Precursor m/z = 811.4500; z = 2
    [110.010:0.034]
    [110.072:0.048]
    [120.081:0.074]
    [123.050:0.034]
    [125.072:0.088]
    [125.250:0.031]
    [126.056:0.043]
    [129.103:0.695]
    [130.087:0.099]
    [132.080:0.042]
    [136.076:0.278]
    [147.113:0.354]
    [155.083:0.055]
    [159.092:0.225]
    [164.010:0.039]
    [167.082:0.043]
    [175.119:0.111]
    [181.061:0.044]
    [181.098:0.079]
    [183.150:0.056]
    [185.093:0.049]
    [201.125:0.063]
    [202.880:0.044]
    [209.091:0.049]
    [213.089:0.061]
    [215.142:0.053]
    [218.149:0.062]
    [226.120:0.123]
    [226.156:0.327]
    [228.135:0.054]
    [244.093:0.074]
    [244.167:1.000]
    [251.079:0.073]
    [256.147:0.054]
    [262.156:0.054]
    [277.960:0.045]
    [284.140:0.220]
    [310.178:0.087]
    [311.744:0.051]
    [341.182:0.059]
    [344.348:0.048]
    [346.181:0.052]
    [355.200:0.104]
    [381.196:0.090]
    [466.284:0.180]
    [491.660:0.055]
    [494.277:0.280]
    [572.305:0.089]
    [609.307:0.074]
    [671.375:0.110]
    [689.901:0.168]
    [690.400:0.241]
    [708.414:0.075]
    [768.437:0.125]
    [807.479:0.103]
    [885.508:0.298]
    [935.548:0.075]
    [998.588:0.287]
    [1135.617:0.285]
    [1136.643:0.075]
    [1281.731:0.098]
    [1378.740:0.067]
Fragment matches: 147.113 = y_1 +K, 244.167 = y_2 +P, 572.305 = y_5 +QAE, 671.375 = y_6 +V, 885.508 = y_8 +TL, 998.588 = y_9 +I, 1281.731 = y_11 +PW, 341.182 = b_3 +KDP, 1378.740 = b_12, 129.103 = y_1-H2O, 130.087 = y_1-NH3, 226.156 = y_2-H2O, 355.200 = y_3-H2O, 226.120 = b_2-H2O, 381.196 = int. PPW, 494.277 = int. PPWI, 708.414 = int. PPWITL, 159.092 = Imm-W
Call: KDPPWITLVQAEPK
Probability: 90%
PTMs: none | Chemical formula: C76H120N18O21 | Share of listed intensity explained: 54% | Cleavages seen: 7 of 13 | From protein: MICAL-like protein 1 (MICALL1, Q8N3F8) | Protein's organism: Homo sapiens | Observed mass: 1620.885 Da | Residues the ladder does not order: K1-P3, P4-W5, T7-L8, Q10-E12

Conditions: organism=Homo sapiens. Protease: trypsin. The experiment used HCD for fragmentation.